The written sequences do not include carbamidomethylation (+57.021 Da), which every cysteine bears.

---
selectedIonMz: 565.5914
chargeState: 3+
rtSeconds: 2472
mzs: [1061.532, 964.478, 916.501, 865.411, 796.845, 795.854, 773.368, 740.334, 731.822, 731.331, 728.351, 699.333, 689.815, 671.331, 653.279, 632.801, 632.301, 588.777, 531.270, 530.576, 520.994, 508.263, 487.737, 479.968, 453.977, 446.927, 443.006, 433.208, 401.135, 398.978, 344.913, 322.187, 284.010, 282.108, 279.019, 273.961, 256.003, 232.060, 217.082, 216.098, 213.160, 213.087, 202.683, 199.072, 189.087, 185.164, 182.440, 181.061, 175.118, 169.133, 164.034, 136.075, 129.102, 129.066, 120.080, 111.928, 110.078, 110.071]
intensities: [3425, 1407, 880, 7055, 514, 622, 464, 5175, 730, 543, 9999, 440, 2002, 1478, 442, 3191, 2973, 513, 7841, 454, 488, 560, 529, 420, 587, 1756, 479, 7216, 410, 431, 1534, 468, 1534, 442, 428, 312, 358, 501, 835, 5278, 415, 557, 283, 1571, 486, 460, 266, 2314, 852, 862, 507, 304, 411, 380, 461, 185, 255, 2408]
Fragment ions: 175.118 [y1 +R]; 322.187 [y2 +F]; 508.263 [y3 +W]; 671.331 [y4 +Y]; 728.351 [y5 +G]; 865.411 [y6 +H]; 433.208 [y6++]; 964.478 [y7 +V]; 1061.532 [y8 +P]; 531.270 [y8++]; 588.777 [y9++ +D]; 632.301 [y10++ +S]; 689.815 [y11++ +D]; 740.334 [y12++ +T]; 216.098 [b2 +SQ]; 731.331 [y12-H2O++]; 731.822 [y12-NH3++]; 795.854 [y13-NH3++]; 199.072 [b2-NH3]; 189.087 [internal-TD-CO]; 213.087 [internal-DP]; 217.082 [internal-TD]; 110.071 [Imm-H]; 120.080 [Imm-F]; 136.075 [Imm-Y]; 632.801 [y10++ 13C]
Sequence: SQTDSDPVHGYWFR
Estimated confidence: 99%
Chemical formula: C76H103N21O24
Precursor error: +2.3 ppm
Matched intensity: 77%
Backbone bonds with an ion: 12 of 13
Precursor neutral mass: 1693.752 Da
Order not fixed by the main ion series: S1-Q2

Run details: Source species: Homo sapiens. Fragmentation was done with HCD.